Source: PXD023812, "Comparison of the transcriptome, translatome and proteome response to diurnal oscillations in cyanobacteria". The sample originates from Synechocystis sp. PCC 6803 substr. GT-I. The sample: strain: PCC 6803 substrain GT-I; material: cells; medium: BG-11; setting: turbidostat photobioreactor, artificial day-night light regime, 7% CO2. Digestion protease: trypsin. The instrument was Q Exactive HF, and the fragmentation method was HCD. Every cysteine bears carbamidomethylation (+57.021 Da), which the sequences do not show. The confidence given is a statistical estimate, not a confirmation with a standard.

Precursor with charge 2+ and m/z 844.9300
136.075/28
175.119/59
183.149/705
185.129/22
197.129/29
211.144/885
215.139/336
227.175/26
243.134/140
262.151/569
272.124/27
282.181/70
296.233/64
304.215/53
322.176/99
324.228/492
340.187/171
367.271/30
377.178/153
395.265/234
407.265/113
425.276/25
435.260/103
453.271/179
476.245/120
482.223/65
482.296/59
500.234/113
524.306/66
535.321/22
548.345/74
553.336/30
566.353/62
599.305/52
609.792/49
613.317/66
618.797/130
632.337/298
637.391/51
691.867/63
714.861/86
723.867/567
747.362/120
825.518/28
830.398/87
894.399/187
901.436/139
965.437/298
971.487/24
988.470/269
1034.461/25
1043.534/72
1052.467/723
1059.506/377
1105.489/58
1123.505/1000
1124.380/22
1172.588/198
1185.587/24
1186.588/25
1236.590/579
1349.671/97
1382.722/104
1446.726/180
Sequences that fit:
* EIPIIASAM[Oxidation]DGVVDSR | 99%
Theoretical neutral mass: 1687.8451 Da
Precursor mass error: +0.2 ppm
Backbone bonds with an ion: 13 of 15
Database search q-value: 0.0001
Protein: IMP dehydrogenase subunit (guaB, P73853)
Location: 46-61
Organism: Synechocystis sp.
Measured neutral mass: 1687.845 Da
Order taken from the database: E1-I2, G11-V12
Assignments:
175.119 → y1
183.149 → internal IP-CO
185.129 → internal IA
211.144 → internal IP
215.139 → a2
227.175 → internal II
243.134 → b2
262.151 → y2
272.124 → internal DGV
322.176 → b3-H2O
324.228 → internal IPI
340.187 → b3
377.178 → y3
395.265 → internal PIIA
425.276 → a4
435.260 → b4-H2O
453.271 → b4
476.245 → y4
482.296 → internal PIIAS
548.345 → b5-H2O
553.336 → internal PIIASA
566.353 → b5
609.792 → y12-H2O^2
618.797 → y12^2
632.337 → y6
637.391 → b6
691.867 → y14-CH4SO^2
714.861 → y14-H2O^2
723.867 → y14^2
747.362 → y7
830.398 → y8-CH4SO
894.399 → y8
901.436 → y9-CH4SO
965.437 → y9
988.470 → y10-CH4SO
1034.461 → y10-H2O
1052.467 → y10
1059.506 → y11-CH4SO
1105.489 → y11-H2O
1123.505 → y11
1172.588 → y12-CH4SO
1236.590 → y12
1349.671 → y13
1382.722 → y14-CH4SO
1446.726 → y14